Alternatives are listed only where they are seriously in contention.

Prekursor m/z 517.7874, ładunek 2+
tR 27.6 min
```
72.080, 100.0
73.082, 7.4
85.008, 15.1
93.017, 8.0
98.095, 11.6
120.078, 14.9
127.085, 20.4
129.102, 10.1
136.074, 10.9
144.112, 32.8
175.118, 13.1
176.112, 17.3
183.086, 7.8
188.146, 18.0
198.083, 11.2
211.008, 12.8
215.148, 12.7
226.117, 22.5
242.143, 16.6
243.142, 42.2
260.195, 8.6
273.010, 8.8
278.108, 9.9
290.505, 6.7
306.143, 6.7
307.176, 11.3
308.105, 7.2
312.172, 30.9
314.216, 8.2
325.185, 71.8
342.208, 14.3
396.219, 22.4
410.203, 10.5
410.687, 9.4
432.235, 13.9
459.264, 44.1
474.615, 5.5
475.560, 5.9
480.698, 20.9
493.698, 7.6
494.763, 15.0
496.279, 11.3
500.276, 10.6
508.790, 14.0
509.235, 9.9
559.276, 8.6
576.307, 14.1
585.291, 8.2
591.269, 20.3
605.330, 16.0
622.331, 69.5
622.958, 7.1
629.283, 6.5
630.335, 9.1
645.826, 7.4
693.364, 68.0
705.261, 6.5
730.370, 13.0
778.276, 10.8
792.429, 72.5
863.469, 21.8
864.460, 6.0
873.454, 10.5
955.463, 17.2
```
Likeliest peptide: K[+43.0058]AVAYAVNR
Match probability: 0.85
Other candidates: [+43.0058]-KAVAYAVNR [0.05]
The fragments leave the site open.
Formula: C45H75N15O13; Matched intensity: 58%; Backbone bonds with an ion: 6 of 8; Source protein: ABC transporter substrate-binding protein (dppA, I3R0P6); Residues: 363-371; Protein's organism: Haloferax mediterranei; Stretches of unproven order: A6-N8
Interpreted peaks (first sequence): [(72.080, "immonium V"), (792.429, "y7"), (325.185, "b3-NH3"), (622.331, "y5"), (693.364, "y6"), (459.264, "y4"), (243.142, "b2"), (144.112, "a1"), (226.117, "b2-NH3"), (396.219, "b4-NH3"), (863.469, "y8"), (342.208, "b3"), (576.307, "b5"), (508.790, "parent-H2O++"), (432.235, "y8++"), (175.118, "y1"), (215.148, "a2"), (136.074, "immonium Y"), (559.276, "b5-NH3"), (314.216, "a3"), (73.082, "immonium V M+1"), (306.143, "AYA internal")]

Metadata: organism=Haloferax mediterranei ATCC 33500. The sample: strain: R-4 (ATCC 33500); material: membrane fraction (detergent micelles); genotype: wild type; treatment: anaerobic with 50 mM nitrate (denitrifying); time: 6 days anaerobic incubation; medium: 20% salt water with 0.5% yeast extract; extract: Triton X-100 solubilised membrane proteins; method: reversed-phase peptide LC, positive ESI QTOF, Auto MS/MS. The protein sample was treated with trypsin for digestion. Fragmented by CID.